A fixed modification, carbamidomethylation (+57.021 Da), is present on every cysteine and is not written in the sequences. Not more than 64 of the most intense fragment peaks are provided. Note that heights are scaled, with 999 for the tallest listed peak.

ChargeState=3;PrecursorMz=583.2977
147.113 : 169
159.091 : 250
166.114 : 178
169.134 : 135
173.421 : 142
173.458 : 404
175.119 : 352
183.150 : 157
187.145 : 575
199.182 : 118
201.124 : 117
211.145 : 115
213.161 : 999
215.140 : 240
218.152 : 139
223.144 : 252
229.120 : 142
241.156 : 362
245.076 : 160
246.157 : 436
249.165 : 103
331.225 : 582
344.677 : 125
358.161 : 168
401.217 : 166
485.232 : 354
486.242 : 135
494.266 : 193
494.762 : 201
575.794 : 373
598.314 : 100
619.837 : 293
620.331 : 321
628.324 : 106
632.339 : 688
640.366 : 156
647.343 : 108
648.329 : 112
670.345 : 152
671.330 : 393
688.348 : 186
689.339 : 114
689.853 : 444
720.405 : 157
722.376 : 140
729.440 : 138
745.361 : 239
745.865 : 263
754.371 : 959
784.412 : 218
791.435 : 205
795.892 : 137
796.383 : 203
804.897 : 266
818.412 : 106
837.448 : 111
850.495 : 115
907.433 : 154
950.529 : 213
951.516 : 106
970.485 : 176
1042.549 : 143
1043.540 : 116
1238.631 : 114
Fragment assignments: y1 +R (175.12), y2 +R (331.23), y2²⁺ (166.11), y6 (688.35), y6²⁺ (344.68), y7²⁺ +I (401.22), y8²⁺ +W (494.27), y9²⁺ +Y (575.79), y10²⁺ +L (632.34), y11²⁺ +D (689.85), y12²⁺ +E (754.37), y13²⁺ +T (804.90), b2 +[Delta:H(2)C(2)]-IT (241.16), b4 +ED (485.23), b5 +L (598.31), y6-H2O (670.35), y6-NH3 (671.33), y7-NH3 (784.41), y8-NH3 (970.49), y12-H2O²⁺ (745.36), y12-NH3²⁺ (745.87), y13-H2O²⁺ (795.89), y13-NH3²⁺ (796.38), b2-H2O (223.14), b8-H2O (1042.55), a2 (213.16), internal-DL-CO (201.12), internal-DL (229.12), internal-ED (245.08), internal-EDL (358.16), imm(W) (159.09)
Peptide: [Delta:H(2)C(2)]-ITEDLYWIGANDRR
Certainty: 0.90
Modifications: an acetaldehyde adduct on the N-terminus
Precursor error: +1.3 ppm
Intensity explained: 61%
Bond coverage: 10 of 13
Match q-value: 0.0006
From protein: Metallo-beta-lactamase domain protein (HMPREF0397_1186, D5RDA1)
Location: 7-20
Residues the ladder does not order: G9-D12

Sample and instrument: The specimen is from Fusobacterium nucleatum subsp. nucleatum ATCC 23726. Proteins alkylated, acetone precipitated and trypsin digested; peptides desalted and analysed by nano LC-MS/MS on an Orbitrap Fusion with PicoView ion source. Recorded for this sample: strain: ATCC 23726. Cleaved with trypsin. Mass spectrometer: Orbitrap Fusion. Fragmentation method: HCD.